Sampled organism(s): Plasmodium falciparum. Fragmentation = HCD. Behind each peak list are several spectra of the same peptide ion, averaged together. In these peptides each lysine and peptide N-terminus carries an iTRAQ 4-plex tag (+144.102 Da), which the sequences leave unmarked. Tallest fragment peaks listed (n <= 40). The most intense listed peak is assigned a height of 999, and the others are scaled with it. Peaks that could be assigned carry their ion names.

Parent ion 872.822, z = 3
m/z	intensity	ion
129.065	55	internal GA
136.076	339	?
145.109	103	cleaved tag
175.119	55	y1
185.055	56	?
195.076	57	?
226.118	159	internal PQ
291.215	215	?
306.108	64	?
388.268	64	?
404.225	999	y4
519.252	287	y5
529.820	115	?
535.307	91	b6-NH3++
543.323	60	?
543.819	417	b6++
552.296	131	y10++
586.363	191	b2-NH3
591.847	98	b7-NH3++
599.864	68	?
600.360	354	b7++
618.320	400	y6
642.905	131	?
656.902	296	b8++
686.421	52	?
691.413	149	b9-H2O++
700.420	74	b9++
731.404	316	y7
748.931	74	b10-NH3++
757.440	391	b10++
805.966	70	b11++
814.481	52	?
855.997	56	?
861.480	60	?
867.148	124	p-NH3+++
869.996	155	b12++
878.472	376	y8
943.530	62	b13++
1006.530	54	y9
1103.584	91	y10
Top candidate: WKRPTELLSNPQFIVDGATR
Reliability: almost certain
Mods: only the fixed ones | Elemental formula: C113[13C]6H190N32[15N]2O32 | Share of listed intensity explained: 80% | Backbone bonds with an ion: 12 of 19